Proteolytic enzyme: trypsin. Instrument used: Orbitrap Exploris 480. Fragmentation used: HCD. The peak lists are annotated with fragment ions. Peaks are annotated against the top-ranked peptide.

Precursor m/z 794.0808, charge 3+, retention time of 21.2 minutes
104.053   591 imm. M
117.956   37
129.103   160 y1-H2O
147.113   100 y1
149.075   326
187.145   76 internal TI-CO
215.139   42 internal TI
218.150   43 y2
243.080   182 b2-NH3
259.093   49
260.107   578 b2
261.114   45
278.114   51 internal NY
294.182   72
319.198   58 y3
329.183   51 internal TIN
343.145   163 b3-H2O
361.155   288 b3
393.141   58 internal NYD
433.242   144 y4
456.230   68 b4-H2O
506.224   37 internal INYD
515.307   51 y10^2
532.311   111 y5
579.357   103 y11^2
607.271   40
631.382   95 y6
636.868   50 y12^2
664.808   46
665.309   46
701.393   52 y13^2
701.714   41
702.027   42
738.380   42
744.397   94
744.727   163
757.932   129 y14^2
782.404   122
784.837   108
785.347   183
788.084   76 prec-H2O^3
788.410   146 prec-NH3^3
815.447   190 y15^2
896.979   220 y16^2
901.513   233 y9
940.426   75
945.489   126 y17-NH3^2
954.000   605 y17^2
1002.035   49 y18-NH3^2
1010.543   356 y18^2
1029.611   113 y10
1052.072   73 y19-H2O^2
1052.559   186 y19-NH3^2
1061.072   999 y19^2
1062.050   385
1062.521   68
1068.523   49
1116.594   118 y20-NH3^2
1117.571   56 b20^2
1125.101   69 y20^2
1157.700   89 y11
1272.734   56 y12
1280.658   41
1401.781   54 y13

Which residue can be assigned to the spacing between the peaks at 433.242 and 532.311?
The match is valine (V): gap 99.069, residue mass 99.068.

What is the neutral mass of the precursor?
Taking the proton mass 1.00728 off the m/z and then multiplying by 3 gives 2379.221 Da.

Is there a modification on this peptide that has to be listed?
No, none to report.

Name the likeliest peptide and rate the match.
{"MQTINYDIEDKKGNVVVNTAK": 0.99}

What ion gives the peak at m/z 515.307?
m/z 515.307 is identified as y10^2, representing the last 10 residues (KGNVVVNTAK), charge 2+.

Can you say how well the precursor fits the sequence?
Since the calculated m/z is 794.0774, the error works out to +4.3 ppm.